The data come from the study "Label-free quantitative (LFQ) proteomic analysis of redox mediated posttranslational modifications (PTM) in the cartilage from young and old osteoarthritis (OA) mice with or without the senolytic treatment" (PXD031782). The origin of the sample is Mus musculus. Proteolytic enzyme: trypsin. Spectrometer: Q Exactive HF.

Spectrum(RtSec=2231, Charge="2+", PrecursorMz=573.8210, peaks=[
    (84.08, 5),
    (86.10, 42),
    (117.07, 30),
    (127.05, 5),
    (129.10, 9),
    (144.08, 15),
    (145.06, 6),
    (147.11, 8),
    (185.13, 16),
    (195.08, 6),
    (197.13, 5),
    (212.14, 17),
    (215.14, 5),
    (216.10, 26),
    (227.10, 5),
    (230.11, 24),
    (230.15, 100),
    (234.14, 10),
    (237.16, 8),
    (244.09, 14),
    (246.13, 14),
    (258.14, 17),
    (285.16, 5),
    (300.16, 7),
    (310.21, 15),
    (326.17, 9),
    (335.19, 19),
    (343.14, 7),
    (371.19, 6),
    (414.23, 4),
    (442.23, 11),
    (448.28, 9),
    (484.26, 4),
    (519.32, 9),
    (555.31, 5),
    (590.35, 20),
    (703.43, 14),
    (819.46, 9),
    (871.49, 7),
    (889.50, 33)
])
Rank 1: (+57.02)-SLGEIAALTSK (0.70) or something unlisted (0.30)
Peak labels:
147.11	y1 +K
234.14	y2 +S
335.19	y3 +T
448.28	y4 +L
519.32	y5 +A
590.35	y6 +A
703.43	y7 +I
889.50	y9 +GE
145.06	b1 +(+57.02)-S
258.14	b2 +L
129.10	y1-H2O
871.49	y9-H2O
117.07	a1
230.15	a2
185.13	int. IA
197.13	int. LT-H2O
215.14	int. LT
300.16	int. LGE
371.19	int. GEIA
84.08	immonium K-NH3
86.10	immonium L/I